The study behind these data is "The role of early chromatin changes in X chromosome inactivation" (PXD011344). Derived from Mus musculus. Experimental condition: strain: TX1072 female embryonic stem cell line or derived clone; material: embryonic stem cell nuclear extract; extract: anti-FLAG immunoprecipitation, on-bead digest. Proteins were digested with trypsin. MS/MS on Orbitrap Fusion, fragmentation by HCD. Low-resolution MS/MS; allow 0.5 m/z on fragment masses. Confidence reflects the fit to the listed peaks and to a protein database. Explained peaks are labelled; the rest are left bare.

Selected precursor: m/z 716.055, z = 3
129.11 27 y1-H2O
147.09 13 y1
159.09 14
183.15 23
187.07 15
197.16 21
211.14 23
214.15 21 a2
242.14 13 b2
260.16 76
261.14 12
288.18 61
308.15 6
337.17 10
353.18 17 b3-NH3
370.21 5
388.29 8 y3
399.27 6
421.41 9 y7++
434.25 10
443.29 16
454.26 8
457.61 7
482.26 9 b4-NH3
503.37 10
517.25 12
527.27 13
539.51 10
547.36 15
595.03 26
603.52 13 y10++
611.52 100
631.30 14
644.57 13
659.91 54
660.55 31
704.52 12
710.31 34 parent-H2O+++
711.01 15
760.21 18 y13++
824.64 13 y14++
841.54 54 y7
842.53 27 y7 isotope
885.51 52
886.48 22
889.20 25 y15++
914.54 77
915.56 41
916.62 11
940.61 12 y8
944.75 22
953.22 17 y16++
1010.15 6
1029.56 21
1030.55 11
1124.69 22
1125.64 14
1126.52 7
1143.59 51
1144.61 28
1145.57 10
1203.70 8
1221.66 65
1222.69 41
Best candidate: QLQEELAEHQVPVEKLQK
Conf.: 98%
Mods: none | Formula: C94H156N26O31 | Calculated mass: 2145.1430 Da | Bond coverage: 9 of 17 | Protein's organism: Mus musculus | Observed mass: 2145.143 Da | Order not shown by the fragments: Q1-L2, L6-E8, H9-Q10, P12-K15, L16-Q17